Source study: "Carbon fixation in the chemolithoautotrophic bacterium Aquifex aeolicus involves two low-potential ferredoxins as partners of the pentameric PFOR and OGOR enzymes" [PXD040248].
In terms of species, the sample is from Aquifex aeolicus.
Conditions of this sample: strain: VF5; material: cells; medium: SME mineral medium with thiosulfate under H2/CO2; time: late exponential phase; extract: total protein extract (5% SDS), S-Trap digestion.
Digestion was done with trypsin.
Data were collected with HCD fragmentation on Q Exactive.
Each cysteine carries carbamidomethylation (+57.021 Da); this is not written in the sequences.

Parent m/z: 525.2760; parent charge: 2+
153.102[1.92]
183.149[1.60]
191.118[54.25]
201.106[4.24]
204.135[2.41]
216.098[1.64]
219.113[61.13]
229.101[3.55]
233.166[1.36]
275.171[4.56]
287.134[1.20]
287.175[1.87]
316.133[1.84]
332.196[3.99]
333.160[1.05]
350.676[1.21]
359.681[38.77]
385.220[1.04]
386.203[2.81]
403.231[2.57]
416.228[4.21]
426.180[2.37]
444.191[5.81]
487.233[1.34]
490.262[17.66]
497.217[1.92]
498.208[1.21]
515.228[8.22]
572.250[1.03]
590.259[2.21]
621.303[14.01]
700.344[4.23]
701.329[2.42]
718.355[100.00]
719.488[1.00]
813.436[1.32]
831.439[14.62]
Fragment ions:
204.14: y2
275.17: y3
403.23: y4
490.26: y5
621.30: y6
718.36: y7
359.68: y7^2+
831.44: y8
416.23: y8^2+
219.11: b2
332.20: b3
385.22: y4-H2O
386.20: y4-NH3
700.34: y7-H2O
701.33: y7-NH3
350.68: y7-H2O^2+
813.44: y8-H2O
191.12: a2
201.11: internal PM-CO
216.10: internal SQ
229.10: internal PM
287.13: internal SQA
316.13: internal PMS
444.19: internal PMSQ
515.23: internal PMSQA
572.25: internal PMSQAG
Top hit: AFLPMSQAGK
Chance of being right: 99%
Modified residues: none; Chemical formula: C47H76N12O13S; Monoisotopic mass: 1048.5376 Da; Taxon: Aquifex aeolicus; Order not fixed by the main ion series: A1-F2, G9-K10